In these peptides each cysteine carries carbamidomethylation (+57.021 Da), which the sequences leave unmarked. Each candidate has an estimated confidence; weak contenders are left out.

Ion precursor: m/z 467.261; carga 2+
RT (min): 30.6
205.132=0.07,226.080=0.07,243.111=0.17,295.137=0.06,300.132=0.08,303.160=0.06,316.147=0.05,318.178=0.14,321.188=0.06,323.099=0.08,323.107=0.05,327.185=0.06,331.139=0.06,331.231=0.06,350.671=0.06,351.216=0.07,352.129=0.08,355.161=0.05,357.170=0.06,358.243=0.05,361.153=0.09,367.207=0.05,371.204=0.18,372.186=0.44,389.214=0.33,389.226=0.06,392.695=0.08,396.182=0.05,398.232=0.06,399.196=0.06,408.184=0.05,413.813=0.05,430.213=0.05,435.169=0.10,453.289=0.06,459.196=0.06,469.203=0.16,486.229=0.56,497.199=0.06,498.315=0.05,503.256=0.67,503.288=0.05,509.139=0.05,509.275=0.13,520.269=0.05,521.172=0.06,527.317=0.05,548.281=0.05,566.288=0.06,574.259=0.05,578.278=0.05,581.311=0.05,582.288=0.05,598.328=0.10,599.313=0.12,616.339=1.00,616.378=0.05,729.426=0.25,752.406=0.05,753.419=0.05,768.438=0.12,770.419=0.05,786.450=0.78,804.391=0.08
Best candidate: FGLINQGGK
Posterior probability: 0.90
Other candidates: none close
Modified residues: none; Formula: C42H68N12O12; Calculated monoisotopic mass: 932.5080 Da; Share of listed intensity explained: 57%; Bond coverage: 5 of 8
Fragment annotation:
300.132	int(NQG)
318.178	b3
371.204	y4-H2O
372.186	y4-NH3
389.214	y4
486.229	y5-NH3
503.256	y5
599.313	y6-NH3
616.339	y6
729.426	y7
786.450	y8

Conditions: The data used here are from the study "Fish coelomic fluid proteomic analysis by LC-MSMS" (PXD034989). Cleaved with trypsin. Instrument used: timsTOF Pro.